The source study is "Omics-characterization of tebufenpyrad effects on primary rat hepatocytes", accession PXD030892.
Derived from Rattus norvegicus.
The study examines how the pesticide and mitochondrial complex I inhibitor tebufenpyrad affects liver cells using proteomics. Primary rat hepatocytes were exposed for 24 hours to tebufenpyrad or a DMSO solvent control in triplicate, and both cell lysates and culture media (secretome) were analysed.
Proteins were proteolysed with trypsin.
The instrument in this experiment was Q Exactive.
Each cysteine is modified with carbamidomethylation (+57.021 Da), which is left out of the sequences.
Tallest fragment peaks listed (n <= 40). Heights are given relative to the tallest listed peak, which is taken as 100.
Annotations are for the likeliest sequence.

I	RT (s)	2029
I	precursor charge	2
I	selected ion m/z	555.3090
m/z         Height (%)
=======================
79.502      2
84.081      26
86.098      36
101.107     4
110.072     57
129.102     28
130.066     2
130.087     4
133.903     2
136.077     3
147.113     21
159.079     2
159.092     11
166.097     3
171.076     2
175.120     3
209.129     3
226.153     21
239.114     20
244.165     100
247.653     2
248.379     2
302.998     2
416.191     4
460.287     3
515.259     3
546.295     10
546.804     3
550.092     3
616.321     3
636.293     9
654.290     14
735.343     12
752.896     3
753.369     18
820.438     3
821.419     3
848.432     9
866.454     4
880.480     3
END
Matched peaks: 84.08 [immonium K-NH3]; 86.10 [immonium L/I]; 101.11 [immonium K]; 110.07 [immonium H]; 129.10 [y1-H2O]; 130.09 [y1-NH3]; 147.11 [y1]; 159.09 [immonium W]; 226.15 [y2-H2O]; 239.11 [b2]; 244.17 [y2]; 416.19 [int ASWA]; 636.29 [b6-H2O]; 753.37 [b7]; 848.43 [b8-H2O]; 866.45 [b8]
Likeliest peptide: HTASWAVIPK
Probability: 0.99
Monoisotopic mass: 1108.6029 Da
Error: +0.5 ppm
Explained intensity: 80%
Precursor neutral mass: 1108.603 Da
Order taken from the database: H1-T2, A3-V7